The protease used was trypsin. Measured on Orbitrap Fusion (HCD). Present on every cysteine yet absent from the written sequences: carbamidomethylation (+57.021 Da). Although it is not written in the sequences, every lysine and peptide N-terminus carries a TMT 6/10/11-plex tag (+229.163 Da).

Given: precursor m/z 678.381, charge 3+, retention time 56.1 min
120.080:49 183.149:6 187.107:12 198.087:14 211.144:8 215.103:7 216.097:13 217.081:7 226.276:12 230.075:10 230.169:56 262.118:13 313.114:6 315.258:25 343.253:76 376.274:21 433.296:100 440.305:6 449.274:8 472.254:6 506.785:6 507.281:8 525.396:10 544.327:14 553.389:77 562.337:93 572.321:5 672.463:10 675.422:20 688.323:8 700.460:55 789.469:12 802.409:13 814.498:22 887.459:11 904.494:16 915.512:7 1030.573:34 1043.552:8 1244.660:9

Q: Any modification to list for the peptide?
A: No.

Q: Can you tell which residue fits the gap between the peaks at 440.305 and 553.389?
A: The peaks are 113.084 apart, matching leucine or isoleucine (L/I) with residue mass 113.084.

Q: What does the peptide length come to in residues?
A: Length: 14 residues.

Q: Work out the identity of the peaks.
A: 376.274 [y1]; 433.296 [y2]; 562.337 [y3]; 675.422 [y4]; 789.469 [y5]; 904.494 [y6]; 343.253 [b1]; 440.305 [b2]; 553.389 [b3]; 700.460 [b4]; 814.498 [b5]; 1030.573 [b7]; 1244.660 [b9]; 544.327 [y3-H2O]; 887.459 [y6-NH3]; 315.258 [a1]; 525.396 [a3]; 672.463 [a4]; 183.149 [PL-CO internal]; 187.107 [DV-CO internal]; 198.087 [NT-H2O internal]; 211.144 [PL internal]; 215.103 [DV internal]; 216.097 [NT internal]; 217.081 [TD internal]; 230.075 [DN internal]; 262.118 [FN internal]; 472.254 [PLFN internal]; 688.323 [PLFNTD internal]; 120.080 [imm F]; 230.169 [tag ion]

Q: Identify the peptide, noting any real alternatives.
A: IPLFNTDVDNLEGK (99%)

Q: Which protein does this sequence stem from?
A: Pseudouridylate synthase 7 homolog (PUS7, Q96PZ0), residues 596 to 609.

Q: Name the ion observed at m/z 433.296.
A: The signal at m/z 433.296 corresponds to y2, namely the last 2 residues (GK), charge 1+.

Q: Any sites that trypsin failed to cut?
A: Missed sites: 0.